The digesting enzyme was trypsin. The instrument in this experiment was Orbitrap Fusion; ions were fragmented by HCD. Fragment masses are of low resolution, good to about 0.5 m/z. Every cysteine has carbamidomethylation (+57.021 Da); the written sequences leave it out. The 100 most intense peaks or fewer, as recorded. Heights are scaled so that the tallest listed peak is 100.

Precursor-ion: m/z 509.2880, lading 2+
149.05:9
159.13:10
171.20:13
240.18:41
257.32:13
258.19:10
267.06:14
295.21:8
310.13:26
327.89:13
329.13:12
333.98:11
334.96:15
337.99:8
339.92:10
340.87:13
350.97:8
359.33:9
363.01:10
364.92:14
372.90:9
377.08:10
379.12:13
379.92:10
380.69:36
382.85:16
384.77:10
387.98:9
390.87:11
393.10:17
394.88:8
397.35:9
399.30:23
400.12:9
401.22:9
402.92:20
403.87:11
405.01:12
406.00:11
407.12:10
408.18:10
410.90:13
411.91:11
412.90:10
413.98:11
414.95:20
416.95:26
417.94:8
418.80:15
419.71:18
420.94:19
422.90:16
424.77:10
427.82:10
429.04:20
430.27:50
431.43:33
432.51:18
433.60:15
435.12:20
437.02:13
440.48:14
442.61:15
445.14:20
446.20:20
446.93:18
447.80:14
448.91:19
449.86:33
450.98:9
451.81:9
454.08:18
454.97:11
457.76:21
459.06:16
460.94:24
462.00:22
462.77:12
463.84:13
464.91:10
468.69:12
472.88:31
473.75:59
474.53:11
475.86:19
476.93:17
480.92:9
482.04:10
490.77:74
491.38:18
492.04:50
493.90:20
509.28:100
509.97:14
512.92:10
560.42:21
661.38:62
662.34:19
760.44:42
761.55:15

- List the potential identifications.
  ASVVTEQRK
Assignment confidence: secure

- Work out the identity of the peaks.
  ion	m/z
y4	560.42
y5	661.38
y6	760.44
y6^2	380.69
y7^2	430.27
y8^2	473.75
b2	159.13
b3-H2O	240.18
y5 M+1	662.34
y6 M+1	761.55